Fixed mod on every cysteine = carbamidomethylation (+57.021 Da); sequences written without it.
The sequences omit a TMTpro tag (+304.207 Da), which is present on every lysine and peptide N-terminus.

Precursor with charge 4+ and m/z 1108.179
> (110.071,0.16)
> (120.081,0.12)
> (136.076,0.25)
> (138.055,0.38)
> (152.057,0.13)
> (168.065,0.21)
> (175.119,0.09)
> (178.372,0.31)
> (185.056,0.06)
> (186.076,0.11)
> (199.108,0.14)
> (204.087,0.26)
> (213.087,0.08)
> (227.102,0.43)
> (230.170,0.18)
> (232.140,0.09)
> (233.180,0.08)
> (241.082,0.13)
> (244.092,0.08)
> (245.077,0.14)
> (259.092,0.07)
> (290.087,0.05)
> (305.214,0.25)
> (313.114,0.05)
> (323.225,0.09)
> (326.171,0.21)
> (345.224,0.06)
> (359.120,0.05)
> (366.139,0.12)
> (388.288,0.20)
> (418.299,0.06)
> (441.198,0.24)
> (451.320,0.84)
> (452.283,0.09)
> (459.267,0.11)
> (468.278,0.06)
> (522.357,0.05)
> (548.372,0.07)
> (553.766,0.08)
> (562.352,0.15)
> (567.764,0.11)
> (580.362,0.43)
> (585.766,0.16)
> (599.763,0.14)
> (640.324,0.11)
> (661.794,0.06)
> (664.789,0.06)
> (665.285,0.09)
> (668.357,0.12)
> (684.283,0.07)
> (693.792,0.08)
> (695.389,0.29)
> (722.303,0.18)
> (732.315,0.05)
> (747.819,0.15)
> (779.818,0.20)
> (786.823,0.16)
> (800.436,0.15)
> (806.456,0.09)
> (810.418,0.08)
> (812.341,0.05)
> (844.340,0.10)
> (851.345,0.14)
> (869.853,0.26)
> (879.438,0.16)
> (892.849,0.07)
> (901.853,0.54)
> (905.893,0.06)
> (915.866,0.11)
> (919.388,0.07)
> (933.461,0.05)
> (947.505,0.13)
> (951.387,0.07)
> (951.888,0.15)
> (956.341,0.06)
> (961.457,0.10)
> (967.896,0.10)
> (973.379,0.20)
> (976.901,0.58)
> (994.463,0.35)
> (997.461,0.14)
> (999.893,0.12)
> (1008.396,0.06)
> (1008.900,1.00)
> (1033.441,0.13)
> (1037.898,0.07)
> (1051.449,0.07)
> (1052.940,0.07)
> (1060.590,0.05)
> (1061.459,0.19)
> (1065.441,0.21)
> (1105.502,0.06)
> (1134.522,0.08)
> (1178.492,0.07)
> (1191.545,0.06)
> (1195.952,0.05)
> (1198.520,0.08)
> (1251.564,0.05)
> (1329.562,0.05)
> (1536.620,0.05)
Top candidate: FSEM[Oxidation]MDHMGGDEDVDLPEVDGADDDS[Phospho]QDS[Phospho]DDEK [0.50] / FSEMM[Oxidation]DHMGGDEDVDLPEVDGADDDS[Phospho]QDS[Phospho]DDEK [0.45]
The site of the modification is ambiguous.
From protein: Prostaglandin E synthase 3 (Ptges3, Q9R0Q7) | Species: Mus musculus
Matched peaks (top candidate): y1 at 451.320; y2 at 580.362; y3 at 695.389; y4 at 810.418; b1 at 452.283; b3 at 668.357; b6 at 1061.459; b7 at 1198.520; b7(2+) at 599.763; b8 at 1329.562; b8(2+) at 665.285; b9(2+) at 693.792; b10(2+) at 722.303; b11(2+) at 779.818; b12(2+) at 844.340; b13(2+) at 901.853; b14(2+) at 951.387; b15(2+) at 1008.900; b16(2+) at 1065.441; b18(2+) at 1178.492; y2-H2O at 562.352; y5-H3PO4 at 879.438; y6-H3PO4 at 994.463; b6-CH4SO at 997.461; b7-CH4SO at 1134.522; b13-H2O(2+) at 892.849; b15-H2O(2+) at 999.893; int. DGA at 244.092; int. DLP at 326.171; int. GGDE at 359.120; int. PEVD at 441.198; Imm-H at 110.071; Imm-F at 120.081; tag ion at 305.214; b14(2+) isotope at 951.888

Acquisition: Organism(s): Mus musculus. The sample: material: pancreas tissue; extract: phosphopeptide enrichment (Fe-NTA). Cleaved with trypsin. For these measurements the instrument was Orbitrap Fusion Lumos and fragmentation was done by HCD.